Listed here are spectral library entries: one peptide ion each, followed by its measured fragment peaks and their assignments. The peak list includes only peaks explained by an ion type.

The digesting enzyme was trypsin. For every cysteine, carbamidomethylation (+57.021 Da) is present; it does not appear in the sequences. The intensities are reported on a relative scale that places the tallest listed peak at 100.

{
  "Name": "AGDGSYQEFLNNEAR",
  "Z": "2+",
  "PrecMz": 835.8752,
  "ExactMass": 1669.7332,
  "masses": [120.081, 129.066, 136.076, 175.119, 230.077, 244.093, 246.156, 258.107, 260.087, 292.129, 301.114, 370.135, 375.199, 388.149, 489.242, 523.214, 533.197, 551.213, 551.764, 586.254, 603.284, 661.252, 662.246, 679.266, 699.342, 716.369, 790.296, 808.309, 846.409, 863.436, 974.463, 975.453, 992.479, 1102.526, 1103.510, 1120.537, 1266.564, 1283.602, 1370.641, 1427.644],
  "heights": [5, 10, 26, 18, 8, 10, 30, 6, 3, 14, 11, 16, 12, 14, 24, 7, 16, 9, 7, 7, 60, 7, 5, 5, 3, 60, 6, 7, 5, 96, 7, 9, 100, 5, 24, 89, 6, 50, 14, 6],
  "ann": ["imm(F)", "b2", "imm(Y)", "y1", "int. GDG", "b3", "y2", "int. QE", "int. DGS", "int. YQ", "b4", "b5-H2O", "y3", "b5", "y4", "a6", "b6-H2O", "b6", "y9-H2O^2", "y5-NH3", "y5", "b7-H2O", "b7-NH3", "b7", "y6-NH3", "y6", "b8-H2O", "b8", "y7-NH3", "y7", "y8-H2O", "y8-NH3", "y8", "y9-H2O", "y9-NH3", "y9", "y10-NH3", "y10", "y11", "y12"]
}
Match confidence: very strong, 99%

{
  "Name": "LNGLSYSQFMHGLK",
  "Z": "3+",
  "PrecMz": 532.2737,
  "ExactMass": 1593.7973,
  "masses": [110.072, 120.081, 129.102, 130.086, 136.076, 143.118, 147.113, 171.113, 172.072, 173.129, 183.113, 200.140, 201.123, 211.108, 228.135, 240.134, 258.146, 285.156, 317.218, 454.279, 474.241, 585.320, 599.290, 648.342, 684.340, 732.386, 860.452, 947.477, 1197.574],
  "heights": [15, 70, 61, 19, 100, 51, 45, 31, 18, 17, 27, 24, 20, 24, 37, 12, 12, 28, 21, 26, 12, 17, 33, 15, 13, 40, 17, 53, 30],
  "ann": ["imm(H)", "imm(F)", "y1-H2O", "y1-NH3", "imm(Y)", "int. GL-CO", "y1", "int. GL", "int. NG", "int. LS-CO", "int. LS-H2O", "a2", "int. LS", "b2-NH3", "b2", "int. GLS-H2O", "int. GLS", "b3", "y3", "y4", "y8^2", "y5", "y10^2", "b6", "y12^2", "y6", "y7", "y8", "y10"]
}
Match confidence: very strong, 99%

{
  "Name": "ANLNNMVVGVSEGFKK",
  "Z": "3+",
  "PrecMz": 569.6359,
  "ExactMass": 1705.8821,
  "masses": [120.081, 129.102, 130.087, 147.113, 169.061, 186.087, 275.207, 342.176, 360.132, 475.767, 479.297, 695.373, 704.861, 761.400, 851.463, 950.531, 1049.599],
  "heights": [57, 98, 28, 37, 31, 89, 17, 16, 17, 26, 16, 52, 17, 15, 100, 80, 32],
  "ann": ["imm(F)", "y1-H2O", "y1-NH3", "y1", "b2-NH3", "b2", "y2", "int. NLN", "int. NNM", "y9^2", "y4", "y6", "y13^2", "y14^2", "y8", "y9", "y10"]
}
Match confidence: very strong, 99%